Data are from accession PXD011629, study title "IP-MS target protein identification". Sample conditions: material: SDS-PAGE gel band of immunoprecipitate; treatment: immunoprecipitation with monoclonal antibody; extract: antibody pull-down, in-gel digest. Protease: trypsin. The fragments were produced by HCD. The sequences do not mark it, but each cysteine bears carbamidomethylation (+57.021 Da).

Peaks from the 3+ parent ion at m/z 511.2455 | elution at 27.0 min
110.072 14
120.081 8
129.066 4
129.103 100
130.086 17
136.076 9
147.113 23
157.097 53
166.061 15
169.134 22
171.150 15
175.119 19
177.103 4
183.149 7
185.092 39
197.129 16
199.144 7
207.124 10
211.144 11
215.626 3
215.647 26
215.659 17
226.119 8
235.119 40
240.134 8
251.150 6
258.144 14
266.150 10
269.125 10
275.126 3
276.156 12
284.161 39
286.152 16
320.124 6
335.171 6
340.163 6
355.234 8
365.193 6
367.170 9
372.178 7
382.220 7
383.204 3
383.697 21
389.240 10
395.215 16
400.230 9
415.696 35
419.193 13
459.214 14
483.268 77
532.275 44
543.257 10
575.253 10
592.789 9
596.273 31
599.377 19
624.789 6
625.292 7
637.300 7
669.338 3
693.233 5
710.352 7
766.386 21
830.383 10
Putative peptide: SPVVGFDPHHHM(+15.99)R
Posterior probability: 0.99
Competing matches: none
Modifications: oxidation on M12; Mass error: -0.2 ppm; Cleavages seen: 8 of 12; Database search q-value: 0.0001; Protein match: Transducin-like enhancer protein 4 (TLE4, Q04727); Species: Homo sapiens; Precursor neutral mass: 1530.715 Da; Order taken from the database: S1-P2, G5-D7, H11-M12
Peak annotations: 175.119 is y1 | 459.214 is y3 | 596.273 is y4 | 367.170 is y5++ | 830.383 is y6 | 415.696 is y6++ | 575.253 is y9++ | 624.789 is y10++ | 185.092 is b2 | 284.161 is b3 | 395.215 is y3-CH4SO | 532.275 is y4-CH4SO | 669.338 is y5-CH4SO | 335.171 is y5-CH4SO++ | 766.386 is y6-CH4SO | 383.697 is y6-CH4SO++ | 543.257 is y9-CH4SO++ | 592.789 is y10-CH4SO++ | 266.150 is b3-H2O | 157.097 is a2 | 320.124 is int GFD | 372.178 is int PHH | 419.193 is int VGFD | 110.072 is imm. H | 120.081 is imm. F | 625.292 is y10++ 13C